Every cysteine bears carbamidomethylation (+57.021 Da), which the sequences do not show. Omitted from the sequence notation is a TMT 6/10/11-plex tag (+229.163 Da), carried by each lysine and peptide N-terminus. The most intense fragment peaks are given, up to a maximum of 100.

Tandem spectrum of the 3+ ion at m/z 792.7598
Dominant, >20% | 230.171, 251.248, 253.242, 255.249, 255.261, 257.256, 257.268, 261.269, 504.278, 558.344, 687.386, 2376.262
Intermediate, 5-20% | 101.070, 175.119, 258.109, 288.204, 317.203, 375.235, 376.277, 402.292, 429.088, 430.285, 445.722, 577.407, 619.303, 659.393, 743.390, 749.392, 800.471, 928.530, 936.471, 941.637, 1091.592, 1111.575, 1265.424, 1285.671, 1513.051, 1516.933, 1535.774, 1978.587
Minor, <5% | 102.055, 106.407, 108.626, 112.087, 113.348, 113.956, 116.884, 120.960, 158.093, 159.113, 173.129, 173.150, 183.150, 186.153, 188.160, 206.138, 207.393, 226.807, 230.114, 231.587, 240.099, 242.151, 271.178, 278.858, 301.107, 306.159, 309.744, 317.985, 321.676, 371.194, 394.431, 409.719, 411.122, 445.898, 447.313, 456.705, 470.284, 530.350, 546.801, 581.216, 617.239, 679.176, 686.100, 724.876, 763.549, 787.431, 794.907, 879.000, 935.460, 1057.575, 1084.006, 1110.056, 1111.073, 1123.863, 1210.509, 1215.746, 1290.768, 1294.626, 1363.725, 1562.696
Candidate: SLQEIQELDKDDESLR 99%
Modified residues: only the fixed ones
Matched intensity: 36%
Cleavages seen: 13 of 15
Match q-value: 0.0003
Observed mass: 2375.258 Da
Peak annotations: 101.070 (immonium Q), 102.055 (immonium E), 112.087 (immonium R-NH3), 158.093 (y1-NH3), 175.119 (y1), 230.171 (cleaved tag), 271.178 (y2-NH3), 288.204 (y2), 317.203 (b1), 371.194 (LQE internal), 375.235 (y3), 402.292 (a2), 430.285 (b2), 504.278 (y4), 530.350 (a3), 558.344 (b3), 619.303 (y5), 659.393 (a4), 687.386 (b4), 724.876 (y10^2+), 800.471 (b5), 928.530 (b6), 1057.575 (b7), 1091.592 (y7), 2376.262 (p)

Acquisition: Material from Cyprinodon variegatus was analysed. Conditions of this sample: run type: fraction series; material: liver; sex: male; TMT mix: 5 ethinyl estradiol 100 ng/L pools and 5 solvent control (DMSO) pools; time: 7 days exposure. Protease: trypsin. Source instrument: LTQ Orbitrap Elite.